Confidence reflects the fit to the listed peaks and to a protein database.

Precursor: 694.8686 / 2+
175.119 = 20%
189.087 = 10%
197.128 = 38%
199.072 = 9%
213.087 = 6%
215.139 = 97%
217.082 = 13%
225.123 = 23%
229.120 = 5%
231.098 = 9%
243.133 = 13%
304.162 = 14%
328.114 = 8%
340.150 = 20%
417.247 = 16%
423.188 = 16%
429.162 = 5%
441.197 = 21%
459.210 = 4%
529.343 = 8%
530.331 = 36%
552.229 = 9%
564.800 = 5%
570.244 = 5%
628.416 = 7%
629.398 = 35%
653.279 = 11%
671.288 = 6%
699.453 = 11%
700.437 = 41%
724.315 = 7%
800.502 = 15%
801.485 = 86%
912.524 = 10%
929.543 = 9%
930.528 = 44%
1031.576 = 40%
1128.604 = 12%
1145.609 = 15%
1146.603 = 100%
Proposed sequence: EIDTETAVLIQ(+0.98)R
Confidence in the match: 99%
Mods: deamidation on Q11; Precursor error: +2.3 ppm; Intensity explained: 80%; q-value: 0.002; Organism: Ramazzottius varieornatus; Observed mass: 1387.723 Da; Residues the ladder does not order: E1-I2
Peak assignments:
y10 1146.603
a2 215.139
y7 801.485
y8 930.528
y6 700.437
y9 1031.576
y4 530.331
y5 629.398
b2-H2O 225.123
b4-H2O 441.197
b3-H2O 340.150
y1 175.119
y3 417.247
y2 304.162
b2 243.133
DT internal 217.082
DT-CO internal 189.087
y8-H2O 912.524
DT-H2O internal 199.072
TE internal 231.098
b6-H2O 671.288
TE-H2O internal 213.087
ID internal 229.120
y10-H2O(2+) 564.800
b5-H2O 570.244
b4 459.210

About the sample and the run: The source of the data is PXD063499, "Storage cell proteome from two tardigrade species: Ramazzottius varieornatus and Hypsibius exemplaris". Organisms in this study: Ramazzottius varieornatus and Hypsibius exemplaris. Conditions of this sample: material: storage cells; treatment: starved 48 h. Digest: trypsin. Fragment spectra were generated by HCD and measured on Orbitrap Exploris 480.